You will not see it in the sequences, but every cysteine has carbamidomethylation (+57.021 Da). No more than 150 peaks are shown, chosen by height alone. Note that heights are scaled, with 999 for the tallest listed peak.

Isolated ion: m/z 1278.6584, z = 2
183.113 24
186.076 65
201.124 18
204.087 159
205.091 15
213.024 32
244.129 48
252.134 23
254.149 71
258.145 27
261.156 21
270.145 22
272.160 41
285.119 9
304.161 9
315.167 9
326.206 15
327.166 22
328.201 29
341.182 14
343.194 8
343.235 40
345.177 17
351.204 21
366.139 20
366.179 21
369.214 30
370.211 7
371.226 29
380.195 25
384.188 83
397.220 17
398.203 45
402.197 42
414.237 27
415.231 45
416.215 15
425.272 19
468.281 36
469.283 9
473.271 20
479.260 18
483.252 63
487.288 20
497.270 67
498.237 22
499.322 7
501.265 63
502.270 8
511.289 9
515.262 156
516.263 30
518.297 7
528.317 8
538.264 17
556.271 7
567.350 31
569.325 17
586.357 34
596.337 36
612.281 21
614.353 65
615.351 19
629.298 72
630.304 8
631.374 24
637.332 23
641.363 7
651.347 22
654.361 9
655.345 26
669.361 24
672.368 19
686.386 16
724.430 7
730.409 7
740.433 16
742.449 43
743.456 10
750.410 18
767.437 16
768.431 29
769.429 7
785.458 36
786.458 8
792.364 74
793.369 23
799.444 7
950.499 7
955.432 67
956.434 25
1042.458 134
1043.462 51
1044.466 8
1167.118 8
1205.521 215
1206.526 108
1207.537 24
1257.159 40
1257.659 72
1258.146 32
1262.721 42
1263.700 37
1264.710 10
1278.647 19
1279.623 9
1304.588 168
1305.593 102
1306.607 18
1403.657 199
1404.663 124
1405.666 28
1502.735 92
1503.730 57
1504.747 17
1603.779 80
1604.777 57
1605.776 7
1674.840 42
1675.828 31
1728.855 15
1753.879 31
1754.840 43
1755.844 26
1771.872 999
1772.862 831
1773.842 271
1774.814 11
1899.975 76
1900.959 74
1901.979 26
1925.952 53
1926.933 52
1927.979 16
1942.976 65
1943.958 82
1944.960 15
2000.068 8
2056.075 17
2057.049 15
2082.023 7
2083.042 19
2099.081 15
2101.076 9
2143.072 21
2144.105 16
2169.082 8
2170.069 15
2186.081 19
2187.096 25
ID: ISAVSGVK(+43.01)PATVVVYSYYNPNER - very likely
Chemical formula: C115H178N30O36
Theoretical neutral mass: 2555.3020 Da
Precursor mass error: +0.1 ppm
Source protein: Alpha-macroglobulin receptor-binding domain-containing protein (DPMN_108714, A0A9D4K9B6)
Stretches of unproven order: I1-S2, G6-V7, P20-N21, E22-R23
Annotated peaks:
b2-H2O: 183.113
b2: 201.124
int VSG: 244.129
int PAT-H2O: 252.134
b3-H2O: 254.149
int SAV: 258.145
int PAT: 270.145
b3: 272.160
y2: 304.161
int AVSG: 315.167
int GVK(+43.01): 328.201
a4: 343.235
int SAVS: 345.177
int PATV: 369.214
b4: 371.226
int SGVK(+43.01): 415.231
int PATVV: 468.281
int PATVV 13C: 469.283
b6-H2O: 497.270
y4-NH3: 498.237
y4: 515.262
y4 13C: 516.263
int PATVVV: 567.350
a7: 586.357
b7-H2O: 596.337
y5-NH3: 612.281
b7: 614.353
b7 13C: 615.351
y5: 629.298
y5 13C: 630.304
b8-H2O: 767.437
b8-NH3: 768.431
b8-NH3 13C: 769.429
b8: 785.458
b8 13C: 786.458
y6: 792.364
y6 13C: 793.369
y7: 955.432
y7 13C: 956.434
y8: 1042.458
y8 13C: 1043.462
y8 13C2: 1044.466
y9: 1205.521
y9 13C: 1206.526
y9 13C2: 1207.537
y10: 1304.588
y10 13C: 1305.593
y10 13C2: 1306.607
y11: 1403.657
y11 13C: 1404.663
y11 13C2: 1405.666
y12: 1502.735
y12 13C: 1503.730
y13: 1603.779
y13 13C: 1604.777
y13 13C2: 1605.776
y14: 1674.840
y15-H2O: 1753.879
y15-NH3: 1754.840
y15-NH3 13C: 1755.844
y15: 1771.872
y15 13C: 1772.862
y16-NH3: 1925.952
b18: 1927.979
y16: 1942.976
y18-NH3: 2082.023
y18: 2099.081
y19-NH3: 2169.082
y19-NH3 13C: 2170.069
y19: 2186.081
y19 13C: 2187.096

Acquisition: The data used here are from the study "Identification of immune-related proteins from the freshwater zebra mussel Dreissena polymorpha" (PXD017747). Organism of origin: Dreissena polymorpha. The protease used was trypsin. MS used: Q Exactive HF.